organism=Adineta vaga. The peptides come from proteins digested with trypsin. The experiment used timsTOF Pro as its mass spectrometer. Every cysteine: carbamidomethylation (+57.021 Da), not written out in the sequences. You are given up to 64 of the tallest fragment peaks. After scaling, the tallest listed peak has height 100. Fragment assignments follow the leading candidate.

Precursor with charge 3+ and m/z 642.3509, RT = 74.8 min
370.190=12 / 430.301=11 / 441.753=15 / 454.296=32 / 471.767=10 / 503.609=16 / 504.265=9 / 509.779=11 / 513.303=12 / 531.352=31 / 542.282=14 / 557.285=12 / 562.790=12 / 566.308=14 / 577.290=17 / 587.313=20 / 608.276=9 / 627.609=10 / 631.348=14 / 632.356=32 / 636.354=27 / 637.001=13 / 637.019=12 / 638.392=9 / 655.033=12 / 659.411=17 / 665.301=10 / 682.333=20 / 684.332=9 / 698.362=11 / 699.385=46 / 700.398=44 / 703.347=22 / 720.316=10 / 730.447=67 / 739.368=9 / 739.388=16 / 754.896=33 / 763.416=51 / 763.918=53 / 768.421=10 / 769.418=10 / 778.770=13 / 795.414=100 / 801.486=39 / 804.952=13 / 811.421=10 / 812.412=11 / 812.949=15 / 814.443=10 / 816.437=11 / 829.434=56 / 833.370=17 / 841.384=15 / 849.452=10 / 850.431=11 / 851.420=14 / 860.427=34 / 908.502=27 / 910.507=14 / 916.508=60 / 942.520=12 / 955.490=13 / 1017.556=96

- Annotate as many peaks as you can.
  y4 at 430.30, y5 +T at 531.35, y6 +Q at 659.41, y7 +A at 730.45, y8 +A at 801.49, y9 +D at 916.51, y10 +T at 1017.56, b6 at 632.36, b7 +Y at 795.41, b8 +L at 908.50, b10^2 +TD at 562.79, y16-17^2 at 849.45, b14-18^2 at 739.37, p-18^3 at 636.35, internal PHGINY at 682.33

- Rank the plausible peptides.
  1. LPHGINYLTDAAQTLGIK	almost certain

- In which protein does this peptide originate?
  alpha-galactosidase (EDS130_LOCUS20179, A0A814PDV5, Adineta ricciae), residues 397 to 414; it is shared, with other genes numbering 1.

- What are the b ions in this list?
  b6, b7, b8 and b10.